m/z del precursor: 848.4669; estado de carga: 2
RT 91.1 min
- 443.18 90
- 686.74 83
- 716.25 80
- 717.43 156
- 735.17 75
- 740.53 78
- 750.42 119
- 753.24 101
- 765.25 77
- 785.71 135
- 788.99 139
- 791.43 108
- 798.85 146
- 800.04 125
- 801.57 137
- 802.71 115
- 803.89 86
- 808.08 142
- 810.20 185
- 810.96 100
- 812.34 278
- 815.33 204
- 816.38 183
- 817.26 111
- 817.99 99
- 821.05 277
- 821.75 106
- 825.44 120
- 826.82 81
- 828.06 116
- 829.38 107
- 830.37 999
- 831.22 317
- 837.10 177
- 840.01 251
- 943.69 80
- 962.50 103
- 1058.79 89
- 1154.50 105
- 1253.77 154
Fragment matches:
y6: 717.43
y7: 830.37
y8: 943.69
y10: 1253.77
b4: 443.18
b6: 753.24
b6-H2O: 735.17
y7 13C: 831.22
Proposed peptide: TIDIYM[Oxidation]LLNTEILK
How sure: strong
Modified residues: oxidation on M6 | Formula: C77H130N16O24S | Backbone bonds with an ion: 4 of 13 | Source protein: Integrin alpha-9 (ITGA9, Q13797)

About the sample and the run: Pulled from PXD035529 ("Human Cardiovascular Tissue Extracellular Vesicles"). Experimental condition: organism: Homo sapiens; material: carotid artery tissue extracellular vesicles. Digestion enzyme: trypsin. Spectra from Orbitrap Fusion Lumos, fragmentation method CID. Fragment masses are of low resolution, good to about 0.5 m/z.